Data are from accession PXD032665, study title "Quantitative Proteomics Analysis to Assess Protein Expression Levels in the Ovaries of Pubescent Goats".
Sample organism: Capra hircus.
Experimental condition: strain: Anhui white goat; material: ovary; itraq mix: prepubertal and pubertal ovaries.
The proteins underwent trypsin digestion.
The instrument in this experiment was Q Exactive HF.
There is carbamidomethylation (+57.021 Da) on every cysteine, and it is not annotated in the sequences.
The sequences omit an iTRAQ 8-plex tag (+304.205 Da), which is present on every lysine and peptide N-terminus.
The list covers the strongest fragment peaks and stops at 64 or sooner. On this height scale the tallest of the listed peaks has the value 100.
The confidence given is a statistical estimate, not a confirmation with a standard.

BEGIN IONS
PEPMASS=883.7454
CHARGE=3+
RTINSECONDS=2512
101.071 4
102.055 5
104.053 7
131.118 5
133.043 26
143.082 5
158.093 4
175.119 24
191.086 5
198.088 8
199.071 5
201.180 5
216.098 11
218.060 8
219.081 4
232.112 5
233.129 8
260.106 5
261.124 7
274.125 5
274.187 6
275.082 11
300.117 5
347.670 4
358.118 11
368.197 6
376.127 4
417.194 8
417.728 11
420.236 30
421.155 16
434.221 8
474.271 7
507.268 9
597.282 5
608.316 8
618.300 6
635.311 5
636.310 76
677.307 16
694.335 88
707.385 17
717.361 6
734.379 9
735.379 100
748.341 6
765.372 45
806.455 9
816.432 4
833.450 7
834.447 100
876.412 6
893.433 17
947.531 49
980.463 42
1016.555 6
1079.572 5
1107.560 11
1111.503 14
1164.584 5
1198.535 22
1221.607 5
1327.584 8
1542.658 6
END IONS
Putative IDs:
1. DSEVVLCGGTESMSQAPYCVR [99%]
Mass error: -1.6 ppm
Share of listed intensity explained: 91%
Bonds covered: 20 of 20
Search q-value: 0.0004
Neutral mass: 2648.214 Da
Peak labels: 101.071: imm(Q) | 102.055: imm(E) | 104.053: imm(M) | 133.043: imm(C(cam)) | 158.093: y1-NH3 | 175.119: y1 | 191.086: int SM-CO | 198.088: int SQ-H2O | 216.098: int SQ | 218.060: int CG | 219.081: int SM | 232.112: int CV-CO | 233.129: int PY-CO | 260.106: int CV | 261.124: int PY | 274.187: y2 | 275.082: int CGG | 347.670: y5²⁺ | 376.127: int CGGT | 417.194: y3-NH3 | 420.236: b1 | 421.155: int PYC | 434.221: y3 | 507.268: b2 | 597.282: y4 | 608.316: a3 | 618.300: b3-H2O | 636.310: b3 | 677.307: y5-NH3 | 694.335: y5 | 707.385: a4 | 717.361: b4-H2O | 735.379: b4 | 748.341: y6-NH3 | 765.372: y6 | 806.455: a5 | 816.432: b5-H2O | 834.447: b5 | 876.412: y7-NH3 | 893.433: y7 | 947.531: b6 | 980.463: y8 | 1079.572: a7 | 1107.560: b7 | 1111.503: y9 | 1164.584: b8 | 1198.535: y10 | 1221.607: b9 | 1327.584: y11 | 1542.658: y14